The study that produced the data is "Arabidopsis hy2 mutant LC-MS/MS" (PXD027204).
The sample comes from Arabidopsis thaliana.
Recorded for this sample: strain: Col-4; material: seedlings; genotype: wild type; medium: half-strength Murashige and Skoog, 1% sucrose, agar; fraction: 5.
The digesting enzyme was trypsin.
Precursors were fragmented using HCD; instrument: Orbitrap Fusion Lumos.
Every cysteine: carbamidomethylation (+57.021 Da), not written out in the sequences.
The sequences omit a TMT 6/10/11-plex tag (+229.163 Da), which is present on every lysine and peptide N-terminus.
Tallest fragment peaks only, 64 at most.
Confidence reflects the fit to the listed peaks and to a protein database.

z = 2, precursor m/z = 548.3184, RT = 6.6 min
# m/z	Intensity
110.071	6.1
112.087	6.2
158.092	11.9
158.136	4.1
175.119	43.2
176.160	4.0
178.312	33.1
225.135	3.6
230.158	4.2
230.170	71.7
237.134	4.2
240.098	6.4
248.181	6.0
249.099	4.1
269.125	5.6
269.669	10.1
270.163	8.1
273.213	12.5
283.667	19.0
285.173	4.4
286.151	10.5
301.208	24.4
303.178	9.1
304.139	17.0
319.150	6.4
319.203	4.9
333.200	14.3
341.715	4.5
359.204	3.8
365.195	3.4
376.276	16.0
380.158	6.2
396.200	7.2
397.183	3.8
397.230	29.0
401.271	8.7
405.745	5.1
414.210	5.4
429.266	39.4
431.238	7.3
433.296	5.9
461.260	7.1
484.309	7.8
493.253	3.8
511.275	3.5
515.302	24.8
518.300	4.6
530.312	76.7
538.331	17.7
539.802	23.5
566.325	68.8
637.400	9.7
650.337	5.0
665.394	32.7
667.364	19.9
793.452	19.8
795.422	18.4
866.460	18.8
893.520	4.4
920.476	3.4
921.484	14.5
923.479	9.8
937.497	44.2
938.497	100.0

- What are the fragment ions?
  y1 +R at 175.12, y2 +Q at 303.18, y3 +Q at 431.24, y5 +HV at 667.36, y6 +Q at 795.42, b1 +A at 301.21, b2 +Q at 429.27, b3 +H at 566.33, b4 +V at 665.39, b4^2 at 333.20, b5 +Q at 793.45, b5^2 at 397.23, b6^2 +Q at 461.26, y1-NH3 at 158.09, y2-NH3 at 286.15, y3-NH3 at 414.21, y5-NH3 at 650.34, a1 at 273.21, a2 at 401.27, a3 at 538.33, a4 at 637.40, p-NH3^2 at 539.80, int(HV) at 237.13, int(QHV) at 365.20, int(QHVQ) at 493.25, immonium H at 110.07, immonium R-NH3 at 112.09, tag ion at 230.17

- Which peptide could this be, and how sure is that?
  AQHVQQR
Estimated probability: 99%
Could also be: none close

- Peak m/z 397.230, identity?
  You are looking at b5^2 at m/z 397.230, which corresponds to the first 5 residues (AQHVQ), charge 2+.

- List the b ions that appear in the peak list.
  b1, b2, b3, b4, b5 and b6.

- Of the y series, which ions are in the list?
  y1, y2, y3, y5 and y6.